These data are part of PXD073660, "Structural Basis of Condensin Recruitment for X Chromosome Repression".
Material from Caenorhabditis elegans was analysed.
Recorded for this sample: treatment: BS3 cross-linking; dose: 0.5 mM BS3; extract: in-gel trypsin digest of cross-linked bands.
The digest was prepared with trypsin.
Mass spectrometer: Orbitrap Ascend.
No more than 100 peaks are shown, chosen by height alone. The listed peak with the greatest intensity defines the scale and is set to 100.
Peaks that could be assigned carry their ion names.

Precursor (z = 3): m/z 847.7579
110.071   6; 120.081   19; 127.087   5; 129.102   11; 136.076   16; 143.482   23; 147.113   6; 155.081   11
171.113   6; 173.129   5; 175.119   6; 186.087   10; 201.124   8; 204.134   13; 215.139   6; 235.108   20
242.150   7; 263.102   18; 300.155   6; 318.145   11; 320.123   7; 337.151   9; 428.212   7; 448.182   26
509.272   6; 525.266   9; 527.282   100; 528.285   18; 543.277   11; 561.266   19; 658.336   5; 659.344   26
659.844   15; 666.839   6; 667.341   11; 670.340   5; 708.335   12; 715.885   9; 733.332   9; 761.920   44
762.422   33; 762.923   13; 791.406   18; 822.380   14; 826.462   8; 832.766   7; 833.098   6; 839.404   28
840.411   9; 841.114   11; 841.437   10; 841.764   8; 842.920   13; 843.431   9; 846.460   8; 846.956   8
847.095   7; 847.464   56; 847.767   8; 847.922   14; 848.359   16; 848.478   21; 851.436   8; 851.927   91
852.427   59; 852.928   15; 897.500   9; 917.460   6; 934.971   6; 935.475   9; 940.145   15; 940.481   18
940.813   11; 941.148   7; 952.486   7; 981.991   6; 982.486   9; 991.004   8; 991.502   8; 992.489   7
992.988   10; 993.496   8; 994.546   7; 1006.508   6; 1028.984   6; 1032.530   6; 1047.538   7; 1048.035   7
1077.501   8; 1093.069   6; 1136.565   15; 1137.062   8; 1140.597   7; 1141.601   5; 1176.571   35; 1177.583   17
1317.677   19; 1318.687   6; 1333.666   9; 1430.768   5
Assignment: unidentified